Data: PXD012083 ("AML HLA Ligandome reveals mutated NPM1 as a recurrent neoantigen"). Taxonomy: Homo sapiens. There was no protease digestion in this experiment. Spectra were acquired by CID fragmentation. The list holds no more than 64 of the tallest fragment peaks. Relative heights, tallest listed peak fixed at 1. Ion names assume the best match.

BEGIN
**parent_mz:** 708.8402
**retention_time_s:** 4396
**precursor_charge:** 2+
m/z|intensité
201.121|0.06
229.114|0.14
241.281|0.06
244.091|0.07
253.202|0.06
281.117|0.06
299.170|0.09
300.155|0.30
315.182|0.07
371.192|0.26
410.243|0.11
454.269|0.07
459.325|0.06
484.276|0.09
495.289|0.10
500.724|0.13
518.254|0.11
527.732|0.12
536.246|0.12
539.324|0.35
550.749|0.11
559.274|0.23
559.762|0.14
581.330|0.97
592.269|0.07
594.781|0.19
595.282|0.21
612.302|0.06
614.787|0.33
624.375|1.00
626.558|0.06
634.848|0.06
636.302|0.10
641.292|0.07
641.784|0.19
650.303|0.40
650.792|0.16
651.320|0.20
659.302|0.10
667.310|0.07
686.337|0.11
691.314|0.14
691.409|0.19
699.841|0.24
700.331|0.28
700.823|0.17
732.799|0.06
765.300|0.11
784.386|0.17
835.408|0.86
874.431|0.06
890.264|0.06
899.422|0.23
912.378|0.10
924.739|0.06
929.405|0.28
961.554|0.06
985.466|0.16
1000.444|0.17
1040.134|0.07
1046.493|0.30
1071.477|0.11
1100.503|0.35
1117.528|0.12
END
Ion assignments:
y7 784.386
y8 899.422
y9 1046.493
y10 1117.528
y10^2 559.274
y11^2 594.781
y12^2 651.320
b2 229.114
b3 300.155
b4 371.192
b5 518.254
b9 985.466
b10 1100.503
b10^2 550.749
b11^2 614.787
b12^2 650.303
y3-H2O 299.170
b12-H2O^2 641.292
b12-NH3^2 641.784
a2 201.121
prec-H2O^2 699.841
prec-NH3^2 700.331
y11^2 M+1 595.282
Leading candidate: DLAAFDKSHDQAV
ID confidence: confident
Could also be: nothing close
Modified residues: none; Formula: C61H93N17O22; Precursor mass error: -1.6 ppm; Share of listed intensity explained: 41%; Backbone bonds with an ion: 10 of 12; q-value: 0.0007; Taxon: Homo sapiens; Order taken from the database: K7-H9